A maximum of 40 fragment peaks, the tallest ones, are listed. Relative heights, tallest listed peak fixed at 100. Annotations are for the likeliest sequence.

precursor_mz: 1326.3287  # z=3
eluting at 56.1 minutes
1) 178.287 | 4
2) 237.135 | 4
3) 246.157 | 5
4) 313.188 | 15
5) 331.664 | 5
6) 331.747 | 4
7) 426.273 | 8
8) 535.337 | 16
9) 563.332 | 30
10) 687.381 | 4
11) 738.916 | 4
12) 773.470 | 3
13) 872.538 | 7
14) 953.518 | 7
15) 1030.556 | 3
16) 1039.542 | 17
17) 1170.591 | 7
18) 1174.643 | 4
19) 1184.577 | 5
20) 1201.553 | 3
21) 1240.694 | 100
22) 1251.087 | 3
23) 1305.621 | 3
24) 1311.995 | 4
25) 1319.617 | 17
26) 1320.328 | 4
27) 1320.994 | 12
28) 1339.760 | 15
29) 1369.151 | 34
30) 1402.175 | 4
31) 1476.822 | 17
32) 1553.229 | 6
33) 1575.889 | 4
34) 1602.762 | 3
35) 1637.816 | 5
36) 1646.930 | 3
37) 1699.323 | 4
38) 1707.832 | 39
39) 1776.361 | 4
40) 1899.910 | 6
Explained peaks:
237.14: VH internal
246.16: y2+
313.19: b3+
426.27: b4+
535.34: a5+
563.33: b5+
687.38: y6+
738.92: y13++
773.47: b7+
872.54: b8+
953.52: y17++
1030.56: y9+
1039.54: y19++
1170.59: y21++
1174.64: b11+
1201.55: b22++
1240.69: y11+
1251.09: b23++
1319.62: b24++
1320.33: parent-H2O+++
1339.76: y12+
1369.15: b25++
1402.18: y25++
1476.82: y13+
1553.23: y28++
1575.89: y14+
1602.76: y29++
1637.82: b15+
1646.93: y15+
1699.32: y31-NH3++
1707.83: y31++
1776.36: y32++
1899.91: b17+
Shortlist:
#1 AIQLHPLVC[Carbamidomethyl]AAYNADFDGDQMAVHVPLTLEAQLEAR (90%)
Elemental formula: C175H274N48O54S2 | Theoretical neutral mass: 3975.9611 Da | Matched intensity: 92% | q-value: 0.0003 | From protein: DNA-directed RNA polymerase subunit beta' (rpoC, P0A8T8) | Species: Escherichia coli | Stretches of unproven order: A1-Q3, P6-L7, C9-A11, Y12-D15, F16-D17, G18-D19, Q20-M21, P26-L27, T28-E30, A31-E34, A35-R36

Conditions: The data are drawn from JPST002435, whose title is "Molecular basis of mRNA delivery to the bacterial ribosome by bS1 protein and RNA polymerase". Sampled organism(s): Escherichia coli. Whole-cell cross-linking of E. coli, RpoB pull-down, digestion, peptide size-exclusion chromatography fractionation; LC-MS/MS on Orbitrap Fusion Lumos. Conditions of this sample: fraction: peptide SEC fraction 5. Digestion protease: trypsin. Measured on Orbitrap Fusion Lumos (HCD).